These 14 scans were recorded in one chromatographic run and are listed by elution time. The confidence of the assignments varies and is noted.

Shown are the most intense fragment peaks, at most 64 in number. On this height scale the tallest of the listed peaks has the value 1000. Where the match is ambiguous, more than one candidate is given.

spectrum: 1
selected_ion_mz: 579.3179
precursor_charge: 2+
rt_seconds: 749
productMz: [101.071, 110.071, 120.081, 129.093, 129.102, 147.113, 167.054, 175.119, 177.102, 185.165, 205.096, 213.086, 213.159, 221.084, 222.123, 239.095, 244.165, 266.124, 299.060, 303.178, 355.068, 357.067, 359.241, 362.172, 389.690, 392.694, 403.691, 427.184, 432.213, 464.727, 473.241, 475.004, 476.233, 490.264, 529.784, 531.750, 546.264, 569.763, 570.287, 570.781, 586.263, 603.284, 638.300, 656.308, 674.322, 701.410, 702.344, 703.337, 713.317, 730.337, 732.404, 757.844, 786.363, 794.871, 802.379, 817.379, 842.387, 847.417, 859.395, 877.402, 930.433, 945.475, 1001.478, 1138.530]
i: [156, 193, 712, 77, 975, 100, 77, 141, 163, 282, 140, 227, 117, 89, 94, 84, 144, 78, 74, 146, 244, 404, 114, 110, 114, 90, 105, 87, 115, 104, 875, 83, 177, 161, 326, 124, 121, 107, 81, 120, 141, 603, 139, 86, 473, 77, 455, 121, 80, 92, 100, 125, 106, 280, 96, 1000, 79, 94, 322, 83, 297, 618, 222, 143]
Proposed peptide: VLKDNNDLAR (very high)
Elemental formula: C48H84N16O17; Precursor mass error: +1.0 ppm; Protein's organism: Vibrio cholerae; Residues the ladder does not order: D4-D7, L8-A9
Peak identities: 175.119 is y1 | 185.165 is a2 | 213.159 is b2 | 359.241 is y3 | 464.727 is y8-NH3²⁺ | 473.241 is y8²⁺ | 529.784 is y9²⁺ | 817.379 is y7 | 945.475 is y8

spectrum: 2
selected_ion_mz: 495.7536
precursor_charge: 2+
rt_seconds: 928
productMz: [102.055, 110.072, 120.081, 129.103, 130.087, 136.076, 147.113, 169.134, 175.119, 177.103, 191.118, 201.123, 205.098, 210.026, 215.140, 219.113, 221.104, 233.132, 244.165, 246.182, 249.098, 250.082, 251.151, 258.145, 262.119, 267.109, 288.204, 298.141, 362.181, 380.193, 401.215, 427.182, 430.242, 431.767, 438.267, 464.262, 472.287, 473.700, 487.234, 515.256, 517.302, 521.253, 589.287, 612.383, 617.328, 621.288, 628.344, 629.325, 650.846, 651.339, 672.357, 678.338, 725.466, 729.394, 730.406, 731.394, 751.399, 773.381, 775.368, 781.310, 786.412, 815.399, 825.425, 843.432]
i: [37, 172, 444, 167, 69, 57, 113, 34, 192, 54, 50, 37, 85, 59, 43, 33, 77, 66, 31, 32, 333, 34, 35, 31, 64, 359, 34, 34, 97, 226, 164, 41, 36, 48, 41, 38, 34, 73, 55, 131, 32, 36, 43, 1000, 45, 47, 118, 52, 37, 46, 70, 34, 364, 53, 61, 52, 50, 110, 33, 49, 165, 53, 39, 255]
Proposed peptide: FGGTLNPER (very high)
Elemental formula: C43H67N13O14; Precursor mass error: -0.4 ppm; Protein's organism: Vibrio cholerae; Residues the ladder does not order: P7-E8
Peak identities: 102.055 is immonium E | 120.081 is immonium F | 175.119 is y1 | 177.103 is a2 | 205.098 is b2 | 262.119 is b3 | 401.215 is y3 | 515.256 is y4 | 628.344 is y5 | 729.394 is y6 | 786.412 is y7 | 825.425 is y8-H2O | 843.432 is y8

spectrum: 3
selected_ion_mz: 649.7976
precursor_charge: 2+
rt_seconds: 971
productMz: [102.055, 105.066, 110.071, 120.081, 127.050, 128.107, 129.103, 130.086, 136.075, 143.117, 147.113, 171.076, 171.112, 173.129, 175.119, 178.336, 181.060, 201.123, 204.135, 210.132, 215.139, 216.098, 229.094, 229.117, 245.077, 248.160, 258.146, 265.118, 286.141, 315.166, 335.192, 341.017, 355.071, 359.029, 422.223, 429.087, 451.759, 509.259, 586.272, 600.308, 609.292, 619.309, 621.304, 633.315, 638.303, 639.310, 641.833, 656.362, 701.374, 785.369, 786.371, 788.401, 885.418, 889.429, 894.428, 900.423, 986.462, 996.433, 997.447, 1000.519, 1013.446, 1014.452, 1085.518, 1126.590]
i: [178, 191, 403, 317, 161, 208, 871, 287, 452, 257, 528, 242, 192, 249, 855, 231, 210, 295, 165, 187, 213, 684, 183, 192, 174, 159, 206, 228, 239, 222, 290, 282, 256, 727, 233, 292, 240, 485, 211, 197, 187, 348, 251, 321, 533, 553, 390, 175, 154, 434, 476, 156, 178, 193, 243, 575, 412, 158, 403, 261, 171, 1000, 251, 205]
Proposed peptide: DGLNNFESSSTK (very high)
Elemental formula: C53H83N15O23; Precursor mass error: +1.6 ppm; Protein's organism: Vibrio cholerae; Residues the ladder does not order: D1-L3
Peak identities: 102.055 is immonium E | 120.081 is immonium F | 129.103 is y1-H2O | 130.086 is y1-NH3 | 147.113 is y1 | 248.160 is y2 | 258.146 is a3 | 286.141 is b3 | 335.192 is y3 | 422.223 is y4 | 509.259 is y5 | 638.303 is y6 | 785.369 is y7 | 996.433 is y9-NH3 | 1013.446 is y9

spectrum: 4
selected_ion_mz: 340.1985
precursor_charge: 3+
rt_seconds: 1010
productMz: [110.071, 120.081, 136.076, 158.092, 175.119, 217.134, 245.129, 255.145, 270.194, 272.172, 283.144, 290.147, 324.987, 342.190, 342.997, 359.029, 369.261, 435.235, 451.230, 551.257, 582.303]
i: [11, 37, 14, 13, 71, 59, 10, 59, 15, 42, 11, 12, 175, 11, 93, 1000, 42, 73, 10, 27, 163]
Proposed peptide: RLVVGGFDR (high)
Elemental formula: C45H75N15O12; Precursor mass error: +1.7 ppm; Protein's organism: Vibrio cholerae; Residues the ladder does not order: R1-L2, G5-F7
Peak identities: 120.081 is immonium F | 158.092 is y1-NH3 | 175.119 is y1 | 270.194 is b2 | 290.147 is y2 | 369.261 is b3 | 551.257 is y5

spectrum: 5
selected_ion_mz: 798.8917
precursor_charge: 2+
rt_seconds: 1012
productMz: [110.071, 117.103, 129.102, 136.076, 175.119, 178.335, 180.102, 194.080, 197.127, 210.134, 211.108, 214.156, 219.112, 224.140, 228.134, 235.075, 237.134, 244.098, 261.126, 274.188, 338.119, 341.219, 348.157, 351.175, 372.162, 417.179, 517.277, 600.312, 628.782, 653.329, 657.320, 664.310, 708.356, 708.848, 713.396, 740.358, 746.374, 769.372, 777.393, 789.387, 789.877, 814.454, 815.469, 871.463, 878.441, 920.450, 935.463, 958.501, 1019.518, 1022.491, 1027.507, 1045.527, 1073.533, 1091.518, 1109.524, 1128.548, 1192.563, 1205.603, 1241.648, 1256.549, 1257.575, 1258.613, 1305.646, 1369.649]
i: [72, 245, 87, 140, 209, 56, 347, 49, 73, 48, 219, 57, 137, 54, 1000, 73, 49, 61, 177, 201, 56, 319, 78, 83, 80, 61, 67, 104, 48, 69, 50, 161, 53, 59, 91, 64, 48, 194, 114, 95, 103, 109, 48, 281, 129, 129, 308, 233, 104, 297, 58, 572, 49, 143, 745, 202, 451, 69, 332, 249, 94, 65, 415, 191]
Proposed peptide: VQLM(ox)SSGTIM(ox)NEVR (very high)
Elemental formula: C64H113N19O24S2; Precursor mass error: +2.6 ppm; Protein's organism: Vibrio cholerae; Residues the ladder does not order: V1-Q2, N11-E12
Peak identities: 175.119 is y1 | 211.108 is b2-NH3 | 228.134 is b2 | 235.075 is int(M(ox)S) | 261.126 is int(LM(ox)) | 274.188 is y2 | 341.219 is b3 | 348.157 is int(LM(ox)S) | 517.277 is y4 | 600.312 is y5-CH4SO | 628.782 is y11²⁺ | 664.310 is y5 | 713.396 is y6-CH4SO | 740.358 is y13-H2O²⁺ | 777.393 is y6 | 789.877 is precursor-H2O²⁺ | 871.463 is y8-CH4SO | 878.441 is y7 | 935.463 is y8 | 958.501 is y9-CH4SO | 1022.491 is y9 | 1045.527 is y10-CH4SO | 1091.518 is y10-H2O | 1109.524 is y10 | 1192.563 is y11-CH4SO | 1305.646 is y12-CH4SO | 1369.649 is y12

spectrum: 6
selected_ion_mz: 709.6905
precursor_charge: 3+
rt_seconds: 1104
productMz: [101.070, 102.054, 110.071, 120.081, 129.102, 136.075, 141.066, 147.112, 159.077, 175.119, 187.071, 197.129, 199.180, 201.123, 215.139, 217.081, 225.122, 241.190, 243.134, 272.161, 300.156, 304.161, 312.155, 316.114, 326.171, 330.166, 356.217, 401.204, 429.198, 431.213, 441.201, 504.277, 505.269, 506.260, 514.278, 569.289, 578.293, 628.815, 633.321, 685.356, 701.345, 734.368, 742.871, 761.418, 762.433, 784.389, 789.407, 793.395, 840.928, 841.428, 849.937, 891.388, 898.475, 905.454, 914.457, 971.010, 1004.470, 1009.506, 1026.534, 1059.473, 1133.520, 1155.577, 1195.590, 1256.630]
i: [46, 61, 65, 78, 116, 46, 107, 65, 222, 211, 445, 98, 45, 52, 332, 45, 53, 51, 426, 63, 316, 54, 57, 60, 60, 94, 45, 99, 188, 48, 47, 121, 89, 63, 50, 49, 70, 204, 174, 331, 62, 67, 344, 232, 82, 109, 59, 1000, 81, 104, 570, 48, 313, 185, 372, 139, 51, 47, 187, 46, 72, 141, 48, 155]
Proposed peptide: GELEITDLTEQHKETVER (very high)
Elemental formula: C89H147N25O35; Precursor mass error: +0.2 ppm; Protein's organism: Vibrio cholerae; Residues the ladder does not order: G1-E2, T15-V16
Peak identities: 101.070 is immonium Q | 102.054 is immonium E | 110.071 is immonium H | 159.077 is a2 | 175.119 is y1 | 187.071 is b2 | 197.129 is int(IT-H2O) | 201.123 is int(TV) | 215.139 is int(IT) | 217.081 is int(TD) | 225.122 is int(EL-H2O) | 243.134 is int(EL) | 272.161 is a3 | 300.156 is b3 | 304.161 is y2 | 312.155 is int(ITD-H2O) | 330.166 is int(ITD) | 356.217 is int(LEI) | 401.204 is a4 | 429.198 is b4 | 431.213 is int(TDLT) | 504.277 is y4 | 569.289 is y9-H2O²⁺ | 578.293 is y9²⁺ | 628.815 is y10²⁺ | 633.321 is y5 | 685.356 is y11²⁺ | 742.871 is y12²⁺ | 761.418 is y6 | 784.389 is y13-H2O²⁺ | 793.395 is y13²⁺ | 840.928 is y14-H2O²⁺ | 841.428 is y14-NH3²⁺ | 849.937 is y14²⁺ | 898.475 is y7 | 905.454 is y15-H2O²⁺ | 914.457 is y15²⁺ | 1009.506 is y8-NH3 | 1026.534 is y8 | 1155.577 is y9 | 1256.630 is y10

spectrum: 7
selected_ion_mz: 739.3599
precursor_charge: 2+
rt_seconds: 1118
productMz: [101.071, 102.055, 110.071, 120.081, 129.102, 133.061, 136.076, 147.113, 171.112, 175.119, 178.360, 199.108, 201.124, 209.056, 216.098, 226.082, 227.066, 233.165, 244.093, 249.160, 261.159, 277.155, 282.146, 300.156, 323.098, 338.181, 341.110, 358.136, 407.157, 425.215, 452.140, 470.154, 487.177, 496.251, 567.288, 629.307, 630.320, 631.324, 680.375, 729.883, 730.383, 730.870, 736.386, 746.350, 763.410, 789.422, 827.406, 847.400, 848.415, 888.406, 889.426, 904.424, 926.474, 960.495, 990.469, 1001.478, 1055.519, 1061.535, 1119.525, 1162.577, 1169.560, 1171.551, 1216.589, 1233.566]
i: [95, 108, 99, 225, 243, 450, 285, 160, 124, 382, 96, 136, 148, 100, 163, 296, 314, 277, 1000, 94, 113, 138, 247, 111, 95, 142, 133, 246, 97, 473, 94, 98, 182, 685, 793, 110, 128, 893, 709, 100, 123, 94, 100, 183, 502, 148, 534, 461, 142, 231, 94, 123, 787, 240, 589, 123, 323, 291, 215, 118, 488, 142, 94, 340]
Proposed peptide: MSPTTITDPMQQK (high)
Elemental formula: C61H104N16O22S2; Precursor mass error: +6.8 ppm; Protein's organism: Vibrio cholerae; Residues the ladder does not order: M1-S2, P9-Q12
Peak identities: 101.071 is immonium Q | 129.102 is y1-H2O | 147.113 is y1 | 630.320 is y11²⁺ | 631.324 is b6 | 746.350 is y6 | 847.400 is b8 | 960.495 is y8 | 1061.535 is y9 | 1162.577 is y10

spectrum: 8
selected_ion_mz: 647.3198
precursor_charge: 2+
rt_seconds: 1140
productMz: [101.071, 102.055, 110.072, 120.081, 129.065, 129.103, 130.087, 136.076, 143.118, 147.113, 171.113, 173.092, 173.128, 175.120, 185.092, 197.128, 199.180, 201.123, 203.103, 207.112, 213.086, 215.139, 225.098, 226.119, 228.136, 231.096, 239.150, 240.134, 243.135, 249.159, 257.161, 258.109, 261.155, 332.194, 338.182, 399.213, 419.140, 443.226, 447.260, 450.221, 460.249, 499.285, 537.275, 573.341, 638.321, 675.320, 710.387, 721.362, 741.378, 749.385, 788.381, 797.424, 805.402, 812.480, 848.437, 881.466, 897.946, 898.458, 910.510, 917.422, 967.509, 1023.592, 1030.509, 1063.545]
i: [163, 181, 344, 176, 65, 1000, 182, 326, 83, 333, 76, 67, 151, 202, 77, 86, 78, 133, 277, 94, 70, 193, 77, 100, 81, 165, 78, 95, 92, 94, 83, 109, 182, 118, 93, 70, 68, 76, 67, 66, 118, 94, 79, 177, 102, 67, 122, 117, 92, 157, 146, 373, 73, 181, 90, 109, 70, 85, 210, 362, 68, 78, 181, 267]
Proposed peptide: TESGAVWLESSK (very high)
Elemental formula: C56H88N14O21; Precursor mass error: +0.2 ppm; Protein's organism: Vibrio cholerae; Residues the ladder does not order: T1-E2, S3-G4, A5-V6, W7-L8, E9-S11
Peak identities: 102.055 is immonium E | 129.103 is y1-H2O | 130.087 is y1-NH3 | 147.113 is y1 | 203.103 is a2 | 213.086 is b2-H2O | 231.096 is b2 | 450.221 is y4 | 460.249 is y8²⁺ | 638.321 is precursor-H2O²⁺ | 749.385 is y6 | 1063.545 is y10
Likely interfering peptide: KQELSSDEILSHIQANK [z=3] - 257.161 is b2 | 261.155 is y2 | 332.194 is y3 | 499.285 is b4 | 573.341 is y5 | 788.381 is b7 | 797.424 is y7 | 910.510 is y8 | 917.422 is b8 | 1023.592 is y9 | 1030.509 is b9

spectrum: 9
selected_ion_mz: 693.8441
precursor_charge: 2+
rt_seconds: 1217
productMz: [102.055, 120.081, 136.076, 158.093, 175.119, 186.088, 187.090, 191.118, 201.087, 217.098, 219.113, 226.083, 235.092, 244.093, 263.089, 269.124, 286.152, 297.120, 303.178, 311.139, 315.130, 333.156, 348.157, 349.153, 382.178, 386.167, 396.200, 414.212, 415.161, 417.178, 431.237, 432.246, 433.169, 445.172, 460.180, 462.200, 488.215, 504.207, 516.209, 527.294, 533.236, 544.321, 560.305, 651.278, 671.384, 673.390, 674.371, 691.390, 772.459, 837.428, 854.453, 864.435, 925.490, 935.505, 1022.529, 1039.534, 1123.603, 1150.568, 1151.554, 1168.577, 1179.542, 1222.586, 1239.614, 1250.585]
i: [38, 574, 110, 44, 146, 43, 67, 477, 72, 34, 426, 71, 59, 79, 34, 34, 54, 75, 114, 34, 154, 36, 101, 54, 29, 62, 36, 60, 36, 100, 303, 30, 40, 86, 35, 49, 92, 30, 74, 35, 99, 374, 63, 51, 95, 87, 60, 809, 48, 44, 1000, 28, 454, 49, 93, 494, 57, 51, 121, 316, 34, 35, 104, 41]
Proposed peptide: FAENAYFIQQR (very high)
Elemental formula: C64H91N17O18; Precursor mass error: +0.6 ppm; Protein's organism: Vibrio cholerae; Residues the ladder does not order: none
Peak identities: 102.055 is immonium E | 120.081 is immonium F | 136.076 is immonium Y | 158.093 is y1-NH3 | 175.119 is y1 | 186.088 is int(NA) | 191.118 is a2 | 201.087 is int(AE) | 219.113 is b2 | 226.083 is int(EN-H2O) | 244.093 is int(EN) | 286.152 is y2-NH3 | 297.120 is int(AEN-H2O) | 303.178 is y2 | 311.139 is int(YF) | 315.130 is int(AEN) | 348.157 is b3 | 349.153 is int(NAY) | 382.178 is int(AYF) | 386.167 is int(AENA) | 414.212 is y3-NH3 | 431.237 is y3 | 445.172 is b4-NH3 | 462.200 is b4 | 516.209 is b5-NH3 | 527.294 is y4-NH3 | 533.236 is b5 | 544.321 is y4 | 691.390 is y5 | 837.428 is y6-NH3 | 854.453 is y6 | 925.490 is y7 | 1039.534 is y8 | 1150.568 is y9-H2O | 1151.554 is y9-NH3 | 1168.577 is y9 | 1222.586 is y10-NH3 | 1239.614 is y10

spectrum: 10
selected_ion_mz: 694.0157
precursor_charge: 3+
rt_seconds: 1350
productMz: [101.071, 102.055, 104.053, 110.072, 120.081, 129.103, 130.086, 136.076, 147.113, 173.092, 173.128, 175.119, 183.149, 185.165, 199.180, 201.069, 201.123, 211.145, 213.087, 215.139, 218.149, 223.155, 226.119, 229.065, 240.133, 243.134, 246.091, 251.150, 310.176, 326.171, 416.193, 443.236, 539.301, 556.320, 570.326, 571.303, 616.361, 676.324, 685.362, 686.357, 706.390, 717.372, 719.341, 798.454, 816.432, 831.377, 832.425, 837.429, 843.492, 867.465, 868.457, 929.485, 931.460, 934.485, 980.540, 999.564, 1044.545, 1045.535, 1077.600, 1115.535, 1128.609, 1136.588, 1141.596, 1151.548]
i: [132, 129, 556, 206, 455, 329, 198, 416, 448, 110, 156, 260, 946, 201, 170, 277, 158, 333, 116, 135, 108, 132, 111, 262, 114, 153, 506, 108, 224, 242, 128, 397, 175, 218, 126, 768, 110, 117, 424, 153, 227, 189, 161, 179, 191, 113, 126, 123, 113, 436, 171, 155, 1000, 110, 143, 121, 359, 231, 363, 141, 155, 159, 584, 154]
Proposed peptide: IHGLADVMQGEMIELPGNR (very high)
Elemental formula: C88H146N26O28S2; Precursor mass error: +0.5 ppm; Protein's organism: Vibrio cholerae; Residues the ladder does not order: I1-H2, G3-V7, Q9-E11, P16-N18
Peak identities: 101.071 is immonium Q | 102.055 is immonium E | 104.053 is immonium M | 110.072 is immonium H | 175.119 is y1 | 223.155 is a2 | 251.150 is b2 | 416.193 is int(VMQG) | 443.236 is y4 | 539.301 is y5-NH3 | 556.320 is y5 | 685.362 is y6 | 706.390 is b7 | 798.454 is y7 | 837.429 is b8 | 929.485 is y8 | 1151.548 is b11
Likely interfering peptide: MNPIDVM(ox)FLYK [z=2] - 147.113 is y1 | 246.091 is b2 | 310.176 is y2 | 570.326 is y4 | 816.432 is y6 | 931.460 is y7 | 1044.545 is y8 | 1141.596 is y9

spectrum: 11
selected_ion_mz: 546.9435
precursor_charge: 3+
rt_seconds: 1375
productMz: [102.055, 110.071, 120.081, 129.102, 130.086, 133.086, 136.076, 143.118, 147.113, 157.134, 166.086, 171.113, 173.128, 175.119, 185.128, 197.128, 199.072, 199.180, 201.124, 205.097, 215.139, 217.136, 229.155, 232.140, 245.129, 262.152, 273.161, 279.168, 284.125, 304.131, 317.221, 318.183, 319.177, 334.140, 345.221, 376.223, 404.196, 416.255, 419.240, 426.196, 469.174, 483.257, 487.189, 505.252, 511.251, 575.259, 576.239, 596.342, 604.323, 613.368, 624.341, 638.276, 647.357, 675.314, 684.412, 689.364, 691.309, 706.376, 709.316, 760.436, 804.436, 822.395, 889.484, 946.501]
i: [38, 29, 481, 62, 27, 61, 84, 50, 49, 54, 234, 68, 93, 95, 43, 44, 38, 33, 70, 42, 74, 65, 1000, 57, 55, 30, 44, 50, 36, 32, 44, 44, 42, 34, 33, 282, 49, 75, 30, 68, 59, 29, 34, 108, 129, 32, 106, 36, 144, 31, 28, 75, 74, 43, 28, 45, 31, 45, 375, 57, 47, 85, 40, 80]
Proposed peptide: TGDYDAIVSLGC(cam)VIR (low)
Peak identities: 136.076 is immonium Y | 175.119 is y1 | 604.323 is y5 | 804.436 is y7

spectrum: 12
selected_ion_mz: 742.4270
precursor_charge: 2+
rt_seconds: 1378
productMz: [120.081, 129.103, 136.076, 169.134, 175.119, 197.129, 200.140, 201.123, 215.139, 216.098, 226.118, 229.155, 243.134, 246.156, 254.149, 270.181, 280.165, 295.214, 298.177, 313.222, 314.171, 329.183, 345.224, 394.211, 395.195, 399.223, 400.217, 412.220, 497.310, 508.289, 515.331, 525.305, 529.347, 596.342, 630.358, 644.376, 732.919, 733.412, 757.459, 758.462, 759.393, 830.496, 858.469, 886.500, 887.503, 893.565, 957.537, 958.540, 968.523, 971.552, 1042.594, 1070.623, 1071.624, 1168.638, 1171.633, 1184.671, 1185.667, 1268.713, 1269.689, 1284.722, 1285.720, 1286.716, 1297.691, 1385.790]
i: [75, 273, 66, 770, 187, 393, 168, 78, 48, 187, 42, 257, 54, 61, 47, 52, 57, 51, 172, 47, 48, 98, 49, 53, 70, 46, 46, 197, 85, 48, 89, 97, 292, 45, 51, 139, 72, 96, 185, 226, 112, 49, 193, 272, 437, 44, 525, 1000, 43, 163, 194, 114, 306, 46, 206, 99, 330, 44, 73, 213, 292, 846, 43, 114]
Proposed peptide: AKLEALVEDLVQR (very high)
Elemental formula: C65H114N18O21; Precursor mass error: -0.8 ppm; Protein's organism: Vibrio cholerae; Residues the ladder does not order: A1-K2, L10-Q12
Peak identities: 175.119 is y1 | 200.140 is b2 | 295.214 is b3-H2O | 313.222 is b3 | 515.331 is y4 | 630.358 is y5 | 759.393 is y6 | 858.469 is y7 | 971.552 is y8 | 1042.594 is y9 | 1171.633 is y10 | 1284.722 is y11
Likely interfering peptide: PVTNLAELDALVAR [z=2] - 197.129 is b2 | 246.156 is y2 | 298.177 is b3 | 345.224 is y3 | 412.220 is b4 | 525.305 is b5 | 529.347 is y5 | 596.342 is b6 | 644.376 is y6 | 757.459 is y7 | 886.500 is y8 | 957.537 is y9 | 1070.623 is y10 | 1184.671 is y11 | 1285.720 is y12

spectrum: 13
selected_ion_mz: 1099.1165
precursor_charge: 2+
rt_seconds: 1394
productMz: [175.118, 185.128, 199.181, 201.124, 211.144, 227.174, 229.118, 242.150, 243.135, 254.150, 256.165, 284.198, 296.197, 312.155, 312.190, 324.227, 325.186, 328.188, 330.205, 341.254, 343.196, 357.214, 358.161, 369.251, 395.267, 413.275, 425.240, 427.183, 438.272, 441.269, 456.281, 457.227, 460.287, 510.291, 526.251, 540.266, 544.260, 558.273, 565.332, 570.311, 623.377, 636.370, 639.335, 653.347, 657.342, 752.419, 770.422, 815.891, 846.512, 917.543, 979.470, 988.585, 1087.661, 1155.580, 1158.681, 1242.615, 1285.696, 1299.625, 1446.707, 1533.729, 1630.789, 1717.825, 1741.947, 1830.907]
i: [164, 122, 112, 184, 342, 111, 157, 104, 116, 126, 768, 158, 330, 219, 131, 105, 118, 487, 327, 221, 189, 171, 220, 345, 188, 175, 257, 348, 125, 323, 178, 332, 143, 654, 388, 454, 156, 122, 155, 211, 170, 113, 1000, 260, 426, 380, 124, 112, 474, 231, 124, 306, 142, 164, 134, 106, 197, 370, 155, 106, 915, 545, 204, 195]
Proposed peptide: LAVATPTQGAEAVAAPLAGTIFK (high)
Elemental formula: C100H165N25O30; Precursor mass error: +1.4 ppm; Protein's organism: Vibrio cholerae; Residues the ladder does not order: L1-A2, A4-T5, P6-E11, P16-L17, G19-K23
Peak identities: 185.128 is b2 | 284.198 is b3 | 438.272 is b5-H2O | 456.281 is b5 | 565.332 is y5 | 636.370 is y6 | 846.512 is y8 | 917.543 is y9 | 988.585 is y10 | 1087.661 is y11 | 1158.681 is y12 | 1741.947 is y18
Likely interfering peptide: AALIISPSFGSSQYFEQVVR [z=2] - 175.118 is y1 | 256.165 is b3 | 369.251 is b4 | 1155.580 is y9 | 1242.615 is y10 | 1299.625 is y11 | 1446.707 is y12 | 1533.729 is y13 | 1630.789 is y14 | 1717.825 is y15 | 1830.907 is y16

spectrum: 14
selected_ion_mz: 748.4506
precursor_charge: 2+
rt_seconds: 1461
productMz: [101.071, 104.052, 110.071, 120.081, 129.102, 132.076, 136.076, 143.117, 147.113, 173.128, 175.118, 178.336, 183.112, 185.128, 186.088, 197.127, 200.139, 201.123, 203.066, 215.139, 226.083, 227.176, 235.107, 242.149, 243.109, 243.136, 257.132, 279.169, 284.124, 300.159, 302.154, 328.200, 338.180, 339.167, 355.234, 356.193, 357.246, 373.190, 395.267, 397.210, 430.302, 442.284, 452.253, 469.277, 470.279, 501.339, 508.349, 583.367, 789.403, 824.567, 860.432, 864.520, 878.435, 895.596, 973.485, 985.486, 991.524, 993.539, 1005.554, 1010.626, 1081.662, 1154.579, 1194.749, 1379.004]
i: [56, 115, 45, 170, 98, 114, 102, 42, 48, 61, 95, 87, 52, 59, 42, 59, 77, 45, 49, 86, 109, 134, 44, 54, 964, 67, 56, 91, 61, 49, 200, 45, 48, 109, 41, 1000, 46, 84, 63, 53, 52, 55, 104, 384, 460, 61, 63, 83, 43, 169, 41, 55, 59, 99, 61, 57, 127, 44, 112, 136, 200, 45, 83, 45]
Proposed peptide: IGMLADAPIIALVAK (very high)
Elemental formula: C69H122N16O18S; Precursor mass error: +1.5 ppm; Protein's organism: Vibrio cholerae; Residues the ladder does not order: I1-M3, P8-I10, L12-A14
Peak identities: 104.052 is immonium M | 129.102 is y1-H2O | 143.117 is a2 | 147.113 is y1 | 200.139 is y2-H2O | 201.123 is y2-NH3 | 302.154 is b3 | 430.302 is y4 | 501.339 is y5 | 824.567 is y8 | 895.596 is y9 | 1010.626 is y10 | 1081.662 is y11 | 1194.749 is y12

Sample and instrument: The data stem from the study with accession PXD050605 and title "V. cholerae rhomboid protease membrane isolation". Sample origin: Vibrio cholerae O1 biovar El Tor str. N16961. Experimental condition: strain: N16961; material: membrane fraction; fraction: gel band 10. Enzyme: trypsin. Acquisition was done on Orbitrap Fusion Lumos.